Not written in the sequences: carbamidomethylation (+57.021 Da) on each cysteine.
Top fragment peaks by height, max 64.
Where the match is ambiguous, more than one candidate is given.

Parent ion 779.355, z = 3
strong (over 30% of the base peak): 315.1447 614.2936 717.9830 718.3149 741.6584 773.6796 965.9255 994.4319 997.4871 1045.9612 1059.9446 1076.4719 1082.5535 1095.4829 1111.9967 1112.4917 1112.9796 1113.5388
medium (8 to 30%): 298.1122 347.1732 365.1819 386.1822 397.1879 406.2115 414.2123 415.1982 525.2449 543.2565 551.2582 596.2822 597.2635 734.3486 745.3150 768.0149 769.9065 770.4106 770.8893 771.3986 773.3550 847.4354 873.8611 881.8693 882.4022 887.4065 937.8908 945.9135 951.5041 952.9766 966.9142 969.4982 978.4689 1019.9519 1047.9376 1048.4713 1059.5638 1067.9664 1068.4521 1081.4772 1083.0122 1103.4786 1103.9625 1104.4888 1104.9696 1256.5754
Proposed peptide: none found
Observed mass: 2335.043 Da

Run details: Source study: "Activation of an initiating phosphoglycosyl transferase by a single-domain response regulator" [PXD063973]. Material from Myxococcus xanthus DK 1622 was analysed. The sample: strain: DK1622 background; material: cells. The enzyme used for digestion was trypsin. Run on Orbitrap Exploris 480, fragmented with HCD.